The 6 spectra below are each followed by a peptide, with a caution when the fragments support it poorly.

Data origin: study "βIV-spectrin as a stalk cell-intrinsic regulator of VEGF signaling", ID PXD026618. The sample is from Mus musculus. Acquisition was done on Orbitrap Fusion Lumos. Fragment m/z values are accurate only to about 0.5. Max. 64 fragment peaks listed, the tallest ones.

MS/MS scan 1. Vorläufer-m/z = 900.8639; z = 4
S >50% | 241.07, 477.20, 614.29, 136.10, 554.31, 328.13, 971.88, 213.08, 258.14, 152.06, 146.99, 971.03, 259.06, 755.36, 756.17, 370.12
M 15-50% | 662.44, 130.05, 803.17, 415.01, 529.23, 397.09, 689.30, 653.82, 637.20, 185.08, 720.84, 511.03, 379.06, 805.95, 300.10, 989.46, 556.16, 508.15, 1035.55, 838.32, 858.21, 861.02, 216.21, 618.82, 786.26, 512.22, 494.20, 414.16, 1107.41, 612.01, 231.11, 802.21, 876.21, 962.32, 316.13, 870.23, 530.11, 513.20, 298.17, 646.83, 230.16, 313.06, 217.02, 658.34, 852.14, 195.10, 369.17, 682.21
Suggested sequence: unknown

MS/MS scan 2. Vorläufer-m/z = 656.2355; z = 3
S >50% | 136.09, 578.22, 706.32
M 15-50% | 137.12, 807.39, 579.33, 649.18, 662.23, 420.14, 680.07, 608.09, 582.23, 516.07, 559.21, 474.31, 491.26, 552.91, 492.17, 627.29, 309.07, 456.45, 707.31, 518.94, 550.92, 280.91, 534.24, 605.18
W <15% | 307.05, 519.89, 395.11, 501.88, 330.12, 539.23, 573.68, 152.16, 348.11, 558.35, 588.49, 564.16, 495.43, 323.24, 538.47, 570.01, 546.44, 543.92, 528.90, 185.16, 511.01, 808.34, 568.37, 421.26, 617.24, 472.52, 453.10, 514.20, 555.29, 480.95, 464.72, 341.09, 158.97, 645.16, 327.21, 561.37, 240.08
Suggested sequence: no peptide assigned

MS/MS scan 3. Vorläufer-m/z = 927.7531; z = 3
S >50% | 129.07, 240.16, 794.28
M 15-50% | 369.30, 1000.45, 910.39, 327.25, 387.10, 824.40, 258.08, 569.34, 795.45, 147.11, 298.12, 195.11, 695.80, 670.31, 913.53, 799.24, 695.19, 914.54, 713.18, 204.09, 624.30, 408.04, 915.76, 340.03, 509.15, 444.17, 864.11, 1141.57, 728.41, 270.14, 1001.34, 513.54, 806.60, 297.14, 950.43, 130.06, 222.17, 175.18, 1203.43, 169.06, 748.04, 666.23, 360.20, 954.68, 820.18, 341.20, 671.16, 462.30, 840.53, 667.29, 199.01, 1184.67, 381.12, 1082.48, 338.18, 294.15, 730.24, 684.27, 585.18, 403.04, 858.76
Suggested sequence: none found

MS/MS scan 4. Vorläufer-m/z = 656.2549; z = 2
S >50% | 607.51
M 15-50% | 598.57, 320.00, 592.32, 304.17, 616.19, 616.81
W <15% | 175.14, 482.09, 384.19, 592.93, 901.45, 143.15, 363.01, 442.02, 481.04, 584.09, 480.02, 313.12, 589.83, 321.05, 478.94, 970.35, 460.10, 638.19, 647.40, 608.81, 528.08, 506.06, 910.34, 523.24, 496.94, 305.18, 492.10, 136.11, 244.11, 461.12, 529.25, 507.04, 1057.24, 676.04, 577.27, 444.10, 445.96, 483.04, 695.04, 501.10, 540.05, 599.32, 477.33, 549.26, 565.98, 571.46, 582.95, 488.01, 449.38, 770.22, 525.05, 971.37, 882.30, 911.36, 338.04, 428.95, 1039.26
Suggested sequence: RSS[Phospho]MSSYEER (prob. 80%) / RSSMSS[Phospho]YEER (prob. 10%) / RS[Phospho]SMSSYEER (prob. 5%)
Species: Mus musculus
Fragment annotation for the first candidate: y1 175.14, y2 304.17, y6 770.22, y7 901.45, b2 244.11, y8-H3PO4 970.35, b3-H3PO4 313.12, b4-H3PO4 444.10, b4-NH3 525.05, b8-H3PO4 910.34, p-H3PO4++ 607.51, immonium Y 136.11, b8-H3PO4 isotope 911.36, y8-H3PO4 isotope 971.37

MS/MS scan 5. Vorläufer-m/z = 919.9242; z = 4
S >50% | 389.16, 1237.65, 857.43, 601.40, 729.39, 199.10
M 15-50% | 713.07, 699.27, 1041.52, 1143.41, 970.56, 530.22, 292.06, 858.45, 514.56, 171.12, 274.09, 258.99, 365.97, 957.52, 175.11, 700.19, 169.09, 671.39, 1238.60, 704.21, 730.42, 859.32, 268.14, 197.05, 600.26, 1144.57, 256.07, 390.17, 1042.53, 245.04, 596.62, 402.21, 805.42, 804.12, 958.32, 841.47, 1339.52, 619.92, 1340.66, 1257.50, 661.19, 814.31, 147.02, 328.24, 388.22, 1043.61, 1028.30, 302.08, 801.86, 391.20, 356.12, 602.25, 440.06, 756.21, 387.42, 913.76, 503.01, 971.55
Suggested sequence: RGNNSAVGSNADLT[Phospho]IEEDEEEEPVALQQAQQVR (prob. 95%)
Monoisotopic mass: 3675.6650 Da; Mass error: +0.7 ppm; Bond coverage: 17 of 32; Species: Mus musculus
Fragment annotation: y1 175.11, y2 274.09, y3 402.21, y4 530.22, y5 601.40, y6 729.39, y7 857.43, y8 970.56, y9 1041.52, y11 1237.65, b3 328.24, b6 600.26, b7 699.27, b8 756.21, b10 957.52, b11 1028.30, b11++ 514.56, b12 1143.41, b2-NH3 197.05, b14-H3PO4 1339.52, y2-H2O or b5-H2O++ 256.07, y5 isotope 602.25, y6 isotope 730.42, y7 isotope 858.45, y8 isotope 971.55, b12 isotope 1144.57, y11 isotope 1238.60, b14-H3PO4 isotope 1340.66

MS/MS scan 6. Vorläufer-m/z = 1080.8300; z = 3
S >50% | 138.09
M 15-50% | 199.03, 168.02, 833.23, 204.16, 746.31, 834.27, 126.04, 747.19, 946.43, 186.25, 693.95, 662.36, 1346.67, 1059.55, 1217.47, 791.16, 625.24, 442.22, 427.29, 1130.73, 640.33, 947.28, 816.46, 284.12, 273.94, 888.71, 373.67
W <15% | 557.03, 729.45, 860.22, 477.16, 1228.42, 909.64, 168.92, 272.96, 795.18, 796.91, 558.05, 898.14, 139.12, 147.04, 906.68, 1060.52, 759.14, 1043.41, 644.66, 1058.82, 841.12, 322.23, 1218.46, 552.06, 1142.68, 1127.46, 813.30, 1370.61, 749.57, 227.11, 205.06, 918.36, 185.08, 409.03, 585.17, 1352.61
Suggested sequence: unassigned